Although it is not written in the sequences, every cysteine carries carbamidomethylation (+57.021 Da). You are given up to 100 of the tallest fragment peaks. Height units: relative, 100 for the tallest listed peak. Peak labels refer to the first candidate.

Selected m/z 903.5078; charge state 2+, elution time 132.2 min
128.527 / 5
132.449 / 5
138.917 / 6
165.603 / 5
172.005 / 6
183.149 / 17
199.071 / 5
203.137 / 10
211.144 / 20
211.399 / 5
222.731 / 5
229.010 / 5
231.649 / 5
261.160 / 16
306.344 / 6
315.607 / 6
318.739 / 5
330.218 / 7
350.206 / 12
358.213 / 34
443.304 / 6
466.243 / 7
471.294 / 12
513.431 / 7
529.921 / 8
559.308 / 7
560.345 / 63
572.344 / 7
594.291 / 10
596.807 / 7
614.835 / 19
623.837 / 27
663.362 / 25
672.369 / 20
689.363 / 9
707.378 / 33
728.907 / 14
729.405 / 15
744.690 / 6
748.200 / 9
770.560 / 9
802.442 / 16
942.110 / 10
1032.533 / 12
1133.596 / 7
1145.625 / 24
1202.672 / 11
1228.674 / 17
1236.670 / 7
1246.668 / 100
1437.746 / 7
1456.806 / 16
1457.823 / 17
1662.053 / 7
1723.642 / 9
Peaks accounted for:
- 203.137: y2
- 350.206: y3
- 560.345: y5
- 594.291: b6
- 707.378: b7
- 1032.533: b10
- 1145.625: b11
- 1246.668: b12
- 623.837: b12²⁺
- 672.369: b13²⁺
- 1456.806: b14
- 728.907: b14²⁺
- 802.442: b15²⁺
- 689.363: b7-H2O
- 1228.674: b12-H2O
- 614.835: b12-H2O²⁺
- 663.362: b13-H2O²⁺
- 183.149: internal IP-CO
- 211.144: internal IP
- 261.160: internal LF
- 358.213: internal PLF
- 471.294: internal PLFL
- 729.405: b14²⁺ 13C
Peptide call: TSGGYKIPVELTPLFLA
Confidence: near certain
Other contenders: n/a
Chemical formula: C86H136N18O24
Calculated mass: 1804.9975 Da
Error: +2.0 ppm
Explained intensity: 71%
From protein: UPF0495 protein YPR010C-A (YPR010C-A, A5Z2X5)
Residues: 14-30
Protein's organism: Saccharomyces cerevisiae
Observed mass: 1805.001 Da
Specificity: one end was not made by the enzyme

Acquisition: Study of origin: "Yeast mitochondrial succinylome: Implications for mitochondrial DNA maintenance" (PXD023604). Origin (species): Saccharomyces cerevisiae. Experimental condition: material: mitochondria (mitoplasts); genotype: wild type; extract: anti-succinyllysine enrichment. Peptides were produced with trypsin as the protease. Setup: LTQ Orbitrap Elite, HCD.